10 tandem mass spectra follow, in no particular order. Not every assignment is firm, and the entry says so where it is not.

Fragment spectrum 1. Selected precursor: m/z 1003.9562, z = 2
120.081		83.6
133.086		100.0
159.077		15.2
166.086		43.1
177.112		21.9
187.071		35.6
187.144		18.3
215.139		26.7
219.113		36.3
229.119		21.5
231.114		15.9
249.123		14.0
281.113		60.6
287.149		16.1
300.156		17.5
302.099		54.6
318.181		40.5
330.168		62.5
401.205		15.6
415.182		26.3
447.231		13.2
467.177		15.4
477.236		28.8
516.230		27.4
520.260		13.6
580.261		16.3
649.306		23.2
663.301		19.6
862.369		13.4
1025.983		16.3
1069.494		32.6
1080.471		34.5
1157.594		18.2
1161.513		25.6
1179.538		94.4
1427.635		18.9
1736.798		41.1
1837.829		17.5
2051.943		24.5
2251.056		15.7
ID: FAVMAETTDNVFTLDADF
Estimated probability: 99%
Other contenders: none close
Chemical formula: C90H131N19O31S
Fragment annotation: 1179.538 b11, 120.081 imm(F), 330.168 int TLD, 281.113 y2, 302.099 int DAD, 166.086 y1, 318.181 b3, 219.113 b2, 187.071 int DA, 1080.471 b10, 477.236 int FTLD, 215.139 int TL, 415.182 int LDAD, 1161.513 b11-H2O, 649.306 b6, 229.119 int LD, 663.301 y6-H2O, 187.144 int TL-CO, 300.156 int LDA, 580.261 y5, 231.114 int FT-H2O, 401.205 int TLDA, 467.177 y4, 159.077 int DA-CO, 249.123 int FT, 520.260 b5

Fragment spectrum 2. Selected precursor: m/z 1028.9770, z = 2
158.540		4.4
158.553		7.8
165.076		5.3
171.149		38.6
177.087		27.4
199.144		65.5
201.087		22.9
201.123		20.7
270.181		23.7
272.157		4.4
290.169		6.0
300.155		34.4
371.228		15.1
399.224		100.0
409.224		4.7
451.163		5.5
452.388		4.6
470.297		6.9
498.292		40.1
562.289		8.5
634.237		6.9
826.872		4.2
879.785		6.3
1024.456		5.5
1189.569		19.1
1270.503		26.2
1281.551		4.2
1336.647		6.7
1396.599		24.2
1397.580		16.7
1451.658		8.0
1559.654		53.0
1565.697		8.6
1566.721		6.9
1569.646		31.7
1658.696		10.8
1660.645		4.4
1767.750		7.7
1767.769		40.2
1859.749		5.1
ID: VVAEVYDQERFDNSDLSA
Estimated probability: 99%
Other contenders: none close
Chemical formula: C88H133N23O34
Fragment annotation: 399.224 b4, 199.144 b2, 1559.654 y13, 1767.769 b15, 498.292 b5, 171.149 a2, 300.155 int VAE, 177.087 y2, 1396.599 y12, 270.181 b3, 201.087 int AE, 201.123 int LS, 1189.569 b10, 371.228 a4, 1658.696 y14, 1565.697 b13, 1451.658 b12, 470.297 a5, 1336.647 b11, 290.169 y3, 1024.456 y9, 272.157 y3-H2O, 826.872 b14 2+, 1281.551 y11

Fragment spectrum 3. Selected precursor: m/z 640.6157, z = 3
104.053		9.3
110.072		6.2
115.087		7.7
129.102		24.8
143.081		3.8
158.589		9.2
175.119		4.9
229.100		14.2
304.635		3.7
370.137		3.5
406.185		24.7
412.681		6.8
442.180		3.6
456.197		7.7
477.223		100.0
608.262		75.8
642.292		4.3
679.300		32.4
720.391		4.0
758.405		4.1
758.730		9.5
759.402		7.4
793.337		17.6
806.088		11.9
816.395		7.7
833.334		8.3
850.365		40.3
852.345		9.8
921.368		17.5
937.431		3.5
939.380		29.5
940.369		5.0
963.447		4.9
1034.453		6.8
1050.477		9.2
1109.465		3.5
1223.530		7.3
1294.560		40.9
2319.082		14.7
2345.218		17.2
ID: KM[Oxidation]M[Oxidation]DEINYAKEEAC[Carbamidomethyl]R
Estimated probability: 60%
Other contenders: none close
Fragment annotation: 406.185 y3, 793.337 b13 2+, 104.053 imm(M), 175.119 y1

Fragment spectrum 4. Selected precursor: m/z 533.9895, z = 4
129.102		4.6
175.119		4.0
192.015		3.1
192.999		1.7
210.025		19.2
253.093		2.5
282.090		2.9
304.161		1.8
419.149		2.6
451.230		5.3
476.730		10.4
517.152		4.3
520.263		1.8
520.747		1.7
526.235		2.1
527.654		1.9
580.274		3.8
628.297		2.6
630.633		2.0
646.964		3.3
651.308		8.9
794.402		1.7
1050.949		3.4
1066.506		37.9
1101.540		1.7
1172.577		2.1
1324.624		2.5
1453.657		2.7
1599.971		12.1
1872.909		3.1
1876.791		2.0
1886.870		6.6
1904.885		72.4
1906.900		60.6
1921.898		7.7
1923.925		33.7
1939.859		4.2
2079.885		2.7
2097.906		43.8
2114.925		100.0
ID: NNHWGEANKKSSSGGSDSDR
Estimated probability: 60%
Other contenders: none close
Fragment annotation: 1904.885 y18, 1886.870 y18-H2O, 175.119 y1, 1324.624 y13, 526.235 b9 2+

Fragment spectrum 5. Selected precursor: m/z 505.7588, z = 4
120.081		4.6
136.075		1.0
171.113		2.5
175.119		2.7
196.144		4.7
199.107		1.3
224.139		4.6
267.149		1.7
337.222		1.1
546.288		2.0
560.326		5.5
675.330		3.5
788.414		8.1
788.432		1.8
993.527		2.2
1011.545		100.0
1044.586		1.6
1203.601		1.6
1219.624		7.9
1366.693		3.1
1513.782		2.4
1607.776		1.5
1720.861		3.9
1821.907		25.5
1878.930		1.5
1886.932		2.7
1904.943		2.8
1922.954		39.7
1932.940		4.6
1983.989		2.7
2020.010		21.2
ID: PTTIEREFEELDTQRR
Estimated probability: 90%
Other contenders: none close
Chemical formula: C85H138N26O31
Fragment annotation: 1922.954 y15, 1821.907 y14, 2020.010 precursor, 560.326 y4, 120.081 imm(F), 1720.861 y13, 1904.943 y15-H2O, 175.119 y1, 171.113 a2, 788.432 y6, 1607.776 y12, 199.107 b2

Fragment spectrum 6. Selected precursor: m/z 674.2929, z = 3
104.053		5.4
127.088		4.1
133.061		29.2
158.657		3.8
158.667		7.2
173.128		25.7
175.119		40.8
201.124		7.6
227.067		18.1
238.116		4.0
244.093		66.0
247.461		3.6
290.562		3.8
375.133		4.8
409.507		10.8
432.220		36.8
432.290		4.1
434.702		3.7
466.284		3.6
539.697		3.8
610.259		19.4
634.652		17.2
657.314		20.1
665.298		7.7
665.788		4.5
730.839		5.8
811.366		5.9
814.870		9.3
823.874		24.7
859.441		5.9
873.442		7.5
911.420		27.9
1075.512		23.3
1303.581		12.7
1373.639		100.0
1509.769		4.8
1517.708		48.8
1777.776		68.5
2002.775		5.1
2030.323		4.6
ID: DQMEGSPNSSESFEHIAR
Estimated probability: 90%
Other contenders: none close
Chemical formula: C82H125N25O33S
Fragment annotation: 1373.639 y12, 1777.776 y16, 244.093 b2, 1517.708 y14, 175.119 y1, 823.874 y15 2+, 1075.512 y9, 227.067 b2-NH3, 814.870 y15-H2O 2+, 859.441 y7, 730.839 y13 2+, 104.053 imm(M), 375.133 b3

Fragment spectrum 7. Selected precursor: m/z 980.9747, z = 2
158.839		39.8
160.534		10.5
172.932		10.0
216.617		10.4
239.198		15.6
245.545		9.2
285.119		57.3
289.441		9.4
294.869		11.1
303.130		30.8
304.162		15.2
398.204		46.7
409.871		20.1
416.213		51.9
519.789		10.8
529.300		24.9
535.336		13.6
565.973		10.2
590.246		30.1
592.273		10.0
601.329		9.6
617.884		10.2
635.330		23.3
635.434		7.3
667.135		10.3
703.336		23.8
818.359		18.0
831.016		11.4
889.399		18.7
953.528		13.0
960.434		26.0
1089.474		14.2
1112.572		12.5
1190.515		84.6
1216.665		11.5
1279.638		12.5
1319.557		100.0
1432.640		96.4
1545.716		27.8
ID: TNSIILETEAADLGNDER
Estimated probability: 99%
Other contenders: none close
Chemical formula: C80H133N23O34
Fragment annotation: 1319.557 y12, 1432.640 y13, 1190.515 y11, 285.119 b3-H2O, 416.213 b4, 398.204 b4-H2O, 303.130 b3, 590.246 y5, 1545.716 y14, 960.434 y9, 529.300 b5, 703.336 y6, 889.399 y8, 818.359 y7, 304.162 y2, 1089.474 y10

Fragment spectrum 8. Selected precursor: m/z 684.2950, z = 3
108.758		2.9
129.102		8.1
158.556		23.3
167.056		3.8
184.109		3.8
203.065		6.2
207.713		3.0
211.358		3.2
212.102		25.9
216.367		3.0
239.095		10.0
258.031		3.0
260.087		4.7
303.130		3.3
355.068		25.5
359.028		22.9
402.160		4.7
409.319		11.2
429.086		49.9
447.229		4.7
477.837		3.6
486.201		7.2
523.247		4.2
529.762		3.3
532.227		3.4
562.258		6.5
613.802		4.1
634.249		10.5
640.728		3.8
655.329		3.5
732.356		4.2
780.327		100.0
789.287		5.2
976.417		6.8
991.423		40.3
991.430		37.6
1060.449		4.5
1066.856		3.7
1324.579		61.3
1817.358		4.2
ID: DSGAASEQATAAPNPC[Carbamidomethyl]SSSSR
Estimated probability: 90%
Other contenders: none close
Chemical formula: C78H127N27O36S
Fragment annotation: 780.327 y7, 991.423 y9, 203.065 b2, 260.087 b3, 402.160 b5, 1060.449 b12, 523.247 y5

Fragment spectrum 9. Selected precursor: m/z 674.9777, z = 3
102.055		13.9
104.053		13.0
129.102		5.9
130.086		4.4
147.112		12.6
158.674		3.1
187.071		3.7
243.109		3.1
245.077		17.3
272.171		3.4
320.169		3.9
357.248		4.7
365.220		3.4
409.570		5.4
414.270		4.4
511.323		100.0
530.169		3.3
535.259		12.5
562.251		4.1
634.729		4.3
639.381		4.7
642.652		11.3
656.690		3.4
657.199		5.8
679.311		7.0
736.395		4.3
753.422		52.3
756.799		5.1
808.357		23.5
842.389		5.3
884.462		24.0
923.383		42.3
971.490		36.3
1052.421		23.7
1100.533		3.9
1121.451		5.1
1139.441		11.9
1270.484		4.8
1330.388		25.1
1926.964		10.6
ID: YRSQSGEDESMNQPGPIK
Estimated probability: 99%
Other contenders: none close
Chemical formula: C83H131N25O32S
Fragment annotation: 511.323 y5, 753.422 y7, 923.383 b8, 971.490 y9, 884.462 y8, 1052.421 b9, 808.357 b7, 245.077 int ED, 102.055 imm(E), 104.053 imm(M), 147.112 y1, 535.259 b4, 1139.441 b10, 679.311 b6, 129.102 y1-H2O, 1121.451 b10-H2O, 756.799 b13 2+, 1270.484 b11, 639.381 y6, 357.248 y3, 130.086 y1-NH3, 414.270 y4, 736.395 y7-NH3, 320.169 b2, 1100.533 y10, 187.071 int GE, 243.109 int NQ

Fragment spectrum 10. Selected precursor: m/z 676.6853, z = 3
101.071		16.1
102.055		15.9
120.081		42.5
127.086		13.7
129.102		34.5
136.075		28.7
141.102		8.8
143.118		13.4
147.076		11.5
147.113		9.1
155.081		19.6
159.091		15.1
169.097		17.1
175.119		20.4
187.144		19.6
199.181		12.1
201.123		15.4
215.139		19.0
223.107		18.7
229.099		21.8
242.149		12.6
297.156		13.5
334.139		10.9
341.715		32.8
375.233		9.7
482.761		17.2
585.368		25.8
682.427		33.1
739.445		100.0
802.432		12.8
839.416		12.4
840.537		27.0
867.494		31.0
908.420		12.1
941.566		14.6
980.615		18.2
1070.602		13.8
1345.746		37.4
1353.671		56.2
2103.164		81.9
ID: SYTLEQGPGDLQGPPIISR
Estimated probability: 90%
Other contenders: none close
Chemical formula: C89H142N24O30
Fragment annotation: 739.445 y7, 682.427 y6, 341.715 y6 2+, 867.494 y8, 136.075 imm(Y), 585.368 y5, 175.119 y1, 223.107 a2, 101.071 imm(Q), 102.055 imm(E), 334.139 b3-H2O, 375.233 y3

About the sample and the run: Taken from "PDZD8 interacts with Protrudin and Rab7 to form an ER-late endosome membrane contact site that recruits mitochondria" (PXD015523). Biological source: Homo sapiens. Digest: trypsin. The spectra were recorded on Q Exactive Plus. Processing: isotope clusters collapsed and converted to charge 1; other peaks left as measured.